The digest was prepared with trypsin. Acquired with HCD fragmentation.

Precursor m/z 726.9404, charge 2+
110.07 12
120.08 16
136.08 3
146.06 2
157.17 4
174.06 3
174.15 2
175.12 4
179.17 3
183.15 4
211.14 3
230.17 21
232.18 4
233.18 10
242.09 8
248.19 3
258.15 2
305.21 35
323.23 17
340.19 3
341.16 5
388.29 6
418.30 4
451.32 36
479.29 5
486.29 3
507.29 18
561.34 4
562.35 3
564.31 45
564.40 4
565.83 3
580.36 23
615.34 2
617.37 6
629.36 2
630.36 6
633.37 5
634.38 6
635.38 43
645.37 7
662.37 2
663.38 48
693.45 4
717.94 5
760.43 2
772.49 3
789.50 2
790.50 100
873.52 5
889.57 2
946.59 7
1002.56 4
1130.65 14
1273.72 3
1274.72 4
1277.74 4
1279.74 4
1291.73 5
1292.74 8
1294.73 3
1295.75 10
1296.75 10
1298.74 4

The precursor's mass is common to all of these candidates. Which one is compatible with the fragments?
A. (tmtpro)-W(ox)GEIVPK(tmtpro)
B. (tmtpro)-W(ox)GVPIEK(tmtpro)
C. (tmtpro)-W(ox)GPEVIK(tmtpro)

Answer: B
The b and y ions that match come to 6 for A, 12 for B and 7 for C.

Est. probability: 90%
Assignments:
y4	790.50
b3	663.38
b2	564.31
a3	635.38
y1	451.32
cleaved tag	305.21
y2	580.36
b1	507.29
y6	946.59
b3-18	645.37
p-18^2	717.94
b5	873.52
a1	479.29
internal PI-28	183.15
b6	1002.56
y3	693.45
y2-18	562.35
internal PIE	340.19
internal PI	211.14
y4-18	772.49
y5	889.57
b4	760.43